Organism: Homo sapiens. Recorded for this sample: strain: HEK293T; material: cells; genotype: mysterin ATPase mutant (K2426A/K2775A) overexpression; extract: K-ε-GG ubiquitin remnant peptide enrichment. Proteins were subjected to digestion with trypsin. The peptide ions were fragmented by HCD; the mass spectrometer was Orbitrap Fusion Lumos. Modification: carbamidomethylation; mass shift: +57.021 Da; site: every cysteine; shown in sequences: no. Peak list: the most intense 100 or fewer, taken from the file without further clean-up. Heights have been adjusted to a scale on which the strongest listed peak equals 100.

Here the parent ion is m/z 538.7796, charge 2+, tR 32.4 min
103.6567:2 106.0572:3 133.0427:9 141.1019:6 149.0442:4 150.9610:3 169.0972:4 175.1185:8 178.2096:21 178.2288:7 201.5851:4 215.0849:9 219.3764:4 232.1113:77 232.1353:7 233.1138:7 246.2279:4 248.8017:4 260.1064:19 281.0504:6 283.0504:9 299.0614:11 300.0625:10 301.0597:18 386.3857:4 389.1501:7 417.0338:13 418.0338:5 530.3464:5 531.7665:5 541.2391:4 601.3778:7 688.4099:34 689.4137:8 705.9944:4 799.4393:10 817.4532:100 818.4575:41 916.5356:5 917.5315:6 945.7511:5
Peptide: CVESAK[GG]IR
Conf.: near certain
Not ruled out: n/a
PTMs: a diglycine remnant of ubiquitin on K6
Formula: C43H77N15O15S
Calculated mass: 1075.5444 Da
Precursor mass error: +0.2 ppm
Intensity explained: 64%
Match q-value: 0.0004
Protein match: Gamma-aminobutyric acid receptor-associated protein-like 2 (GABARAPL2, P60520)
Residues: 15-22
Taxon: Homo sapiens
Marked peaks: 133.0427 (a(1)) | 175.1185 (y(1)) | 232.1113 (a(2)) | 233.1138 (a(2) iso1) | 260.1064 (b(2)) | 389.1501 (b(3)) | 530.3464 (y(3)) | 601.3778 (y(4)) | 688.4099 (y(5)) | 689.4137 (y(5) iso1) | 799.4393 (y(6)-H2O) | 817.4532 (y(6)) | 818.4575 (y(6) iso1)